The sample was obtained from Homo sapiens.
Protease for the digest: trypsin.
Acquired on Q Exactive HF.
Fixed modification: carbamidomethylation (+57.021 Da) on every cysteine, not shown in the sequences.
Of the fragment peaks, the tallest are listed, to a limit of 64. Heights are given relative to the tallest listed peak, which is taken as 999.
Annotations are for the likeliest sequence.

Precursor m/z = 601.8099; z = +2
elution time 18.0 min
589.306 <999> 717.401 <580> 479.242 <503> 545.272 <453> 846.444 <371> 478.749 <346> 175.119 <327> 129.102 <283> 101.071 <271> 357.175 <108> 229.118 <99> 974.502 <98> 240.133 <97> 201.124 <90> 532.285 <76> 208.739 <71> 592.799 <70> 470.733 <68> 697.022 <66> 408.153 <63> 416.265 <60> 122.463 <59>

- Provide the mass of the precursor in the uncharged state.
  Evaluating 2 × (m/z − 1.00728) gives 1201.605 Da.

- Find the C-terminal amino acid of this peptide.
  It is arginine (R).

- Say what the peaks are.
  175.12 (y1 +R), 532.29 (y4 +QTQ), 589.31 (y5 +G), 717.40 (y6 +K), 846.44 (y7 +E), 974.50 (y8 +Q), 545.27 (y9++ +D), 229.12 (b2 +LD), 357.18 (b3 +Q), 478.75 (y8-H2O++), 479.24 (y8-NH3++), 201.12 (a2), 101.07 (Q immonium)

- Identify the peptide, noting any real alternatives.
  LDQEKGQTQR
Probability correct: 0.99

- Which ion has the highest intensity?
  Peak m/z 589.306 -> y5: the last 5 residues (GQTQR), charge 1+.

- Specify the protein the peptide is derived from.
  Mitochondrial Rho GTPase 2 (RHOT2, Q8IXI1), residues 405 to 414.

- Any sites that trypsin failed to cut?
  missed=1; after K5.